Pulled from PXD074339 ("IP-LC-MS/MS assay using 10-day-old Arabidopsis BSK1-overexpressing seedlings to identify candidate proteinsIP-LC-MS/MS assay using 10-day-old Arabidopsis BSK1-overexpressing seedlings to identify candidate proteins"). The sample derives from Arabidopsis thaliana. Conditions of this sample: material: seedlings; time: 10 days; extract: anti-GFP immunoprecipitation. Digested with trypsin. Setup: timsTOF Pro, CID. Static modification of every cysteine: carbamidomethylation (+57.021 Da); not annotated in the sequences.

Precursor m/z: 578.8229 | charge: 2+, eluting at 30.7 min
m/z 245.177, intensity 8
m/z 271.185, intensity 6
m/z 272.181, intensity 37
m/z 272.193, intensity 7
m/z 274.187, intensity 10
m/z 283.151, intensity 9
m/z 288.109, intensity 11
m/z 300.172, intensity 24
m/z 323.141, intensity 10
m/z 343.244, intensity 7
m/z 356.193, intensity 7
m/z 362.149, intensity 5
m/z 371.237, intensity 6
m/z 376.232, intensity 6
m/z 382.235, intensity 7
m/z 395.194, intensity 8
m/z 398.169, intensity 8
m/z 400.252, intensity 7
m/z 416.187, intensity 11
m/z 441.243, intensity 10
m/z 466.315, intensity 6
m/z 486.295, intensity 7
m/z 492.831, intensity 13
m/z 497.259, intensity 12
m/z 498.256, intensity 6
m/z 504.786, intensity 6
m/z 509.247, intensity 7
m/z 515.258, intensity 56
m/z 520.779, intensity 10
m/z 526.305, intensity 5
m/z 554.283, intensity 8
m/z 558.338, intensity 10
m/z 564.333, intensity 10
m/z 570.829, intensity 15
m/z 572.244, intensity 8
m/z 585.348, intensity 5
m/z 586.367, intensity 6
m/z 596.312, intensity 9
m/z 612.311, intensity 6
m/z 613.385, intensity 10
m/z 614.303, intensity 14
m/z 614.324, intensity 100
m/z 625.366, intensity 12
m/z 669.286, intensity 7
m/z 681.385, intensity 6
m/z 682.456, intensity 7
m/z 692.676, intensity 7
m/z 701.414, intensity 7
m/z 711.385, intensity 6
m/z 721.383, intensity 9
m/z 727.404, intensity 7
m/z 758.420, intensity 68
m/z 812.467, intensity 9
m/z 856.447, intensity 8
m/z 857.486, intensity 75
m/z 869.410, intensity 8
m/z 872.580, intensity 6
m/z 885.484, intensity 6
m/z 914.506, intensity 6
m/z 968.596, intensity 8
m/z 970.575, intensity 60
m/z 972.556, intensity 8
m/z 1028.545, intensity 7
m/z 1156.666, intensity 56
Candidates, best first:
1. WLVGDDKVPK, 0.90
PTMs: none; Elemental formula: C54H85N13O15; Intensity explained: 24%; Cleavages seen: 3 of 9; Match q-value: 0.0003; Taxon: Arabidopsis thaliana; Precursor neutral mass: 1155.631 Da; Order taken from the database: V3-D5, D6-K10
Assigned peaks: 857.486 (y8), 970.575 (y9), 272.181 (a2), 300.172 (b2), 497.259 (b9-NH3(2+)), 586.367 (y5), 371.237 (a3)